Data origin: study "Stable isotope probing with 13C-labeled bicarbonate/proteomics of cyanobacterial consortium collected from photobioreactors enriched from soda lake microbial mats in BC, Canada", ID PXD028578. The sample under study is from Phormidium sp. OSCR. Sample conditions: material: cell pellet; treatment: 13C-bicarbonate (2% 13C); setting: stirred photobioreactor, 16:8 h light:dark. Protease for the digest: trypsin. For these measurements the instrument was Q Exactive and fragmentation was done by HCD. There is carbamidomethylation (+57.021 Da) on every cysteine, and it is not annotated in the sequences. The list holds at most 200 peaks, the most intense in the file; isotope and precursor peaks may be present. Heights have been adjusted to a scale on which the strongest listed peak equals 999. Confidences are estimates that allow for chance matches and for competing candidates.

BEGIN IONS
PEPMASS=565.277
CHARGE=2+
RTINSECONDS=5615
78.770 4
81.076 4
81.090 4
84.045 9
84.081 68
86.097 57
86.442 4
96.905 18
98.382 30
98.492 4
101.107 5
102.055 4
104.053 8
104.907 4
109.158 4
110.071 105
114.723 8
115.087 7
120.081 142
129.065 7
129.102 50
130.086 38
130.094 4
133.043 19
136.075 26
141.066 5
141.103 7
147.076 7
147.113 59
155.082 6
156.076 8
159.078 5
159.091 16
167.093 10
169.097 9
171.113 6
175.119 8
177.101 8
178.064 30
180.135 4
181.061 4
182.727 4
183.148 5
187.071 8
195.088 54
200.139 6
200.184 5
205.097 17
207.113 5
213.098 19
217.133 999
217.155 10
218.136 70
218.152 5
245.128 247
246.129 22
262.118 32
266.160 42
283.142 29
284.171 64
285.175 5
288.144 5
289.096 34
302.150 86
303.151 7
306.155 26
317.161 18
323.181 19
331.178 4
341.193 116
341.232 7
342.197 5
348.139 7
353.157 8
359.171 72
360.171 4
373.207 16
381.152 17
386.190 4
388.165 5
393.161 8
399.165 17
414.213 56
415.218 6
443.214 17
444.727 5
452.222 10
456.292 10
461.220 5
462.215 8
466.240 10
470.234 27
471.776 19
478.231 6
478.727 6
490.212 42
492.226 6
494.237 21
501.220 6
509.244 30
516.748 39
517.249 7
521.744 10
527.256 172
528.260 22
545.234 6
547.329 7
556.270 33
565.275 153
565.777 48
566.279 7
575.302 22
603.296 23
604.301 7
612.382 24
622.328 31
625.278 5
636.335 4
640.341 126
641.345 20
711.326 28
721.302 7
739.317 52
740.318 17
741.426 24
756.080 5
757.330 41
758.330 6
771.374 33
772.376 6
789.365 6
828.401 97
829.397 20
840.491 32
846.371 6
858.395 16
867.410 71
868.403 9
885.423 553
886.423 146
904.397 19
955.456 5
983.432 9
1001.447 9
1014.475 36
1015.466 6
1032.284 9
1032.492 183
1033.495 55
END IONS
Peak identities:
  147.113 y1 +K
  284.171 y2 +H
  341.193 y3 +G
  470.234 y4 +E
  527.256 y5 +G
  640.341 y6 +L
  771.374 y7 +M
  386.190 y7^2
  828.401 y8 +G
  885.423 y9 +G
  443.214 y9^2
  1032.492 y10 +F
  516.748 y10^2
  245.128 b2 +PF
  302.150 b3 +G
  359.171 b4 +G
  490.212 b5 +M
  603.296 b6 +L
  789.365 b8 +GE
  983.432 b10 +GH
  492.226 b10^2
  129.102 y1-H2O
  130.086 y1-NH3
  266.160 y2-H2O
  323.181 y3-H2O
  452.222 y4-H2O
  509.244 y5-H2O
  622.328 y6-H2O
  867.410 y9-H2O
  1014.475 y10-H2O
  1015.466 y10-NH3
  217.133 a2
  331.178 a4
  462.215 a5
  575.302 a6
  556.270 parent-H2O^2
  565.275 parent^2
  159.078 internal GE-CO
  167.093 internal GH-CO
  171.113 internal LG
  177.101 internal FG-CO
  187.071 internal GE
  195.088 internal GH
  205.097 internal FG
  262.118 internal FGG
  381.152 internal GEGH
  393.161 internal FGGM
  84.045 immonium E-H2O
  84.081 immonium K-NH3
  86.097 immonium L/I
  101.107 immonium K
  102.055 immonium E
  104.053 immonium M
  110.071 immonium H
  120.081 immonium F
  218.136 a2+i
  246.129 b2+i
  285.175 y2+i
  303.151 b3+i
  342.197 y3+i
  360.171 b4+i
  517.249 y10^2+i
  528.260 y5+i
  565.777 parent^2+i
  566.279 parent^2+2i
  604.301 b6+i
  641.345 y6+i
  772.376 y7+i
  829.397 y8+i
  886.423 y9+i
  1033.495 y10+i
Candidate peptides: {"PFGGMLGEGHK": "confident"}
Mods: none
Molecular formula: C50H76N14O14S
Theoretical neutral mass: 1128.5386 Da
Share of listed intensity explained: 82%
Bond coverage: 10 of 10
Stretches of unproven order: none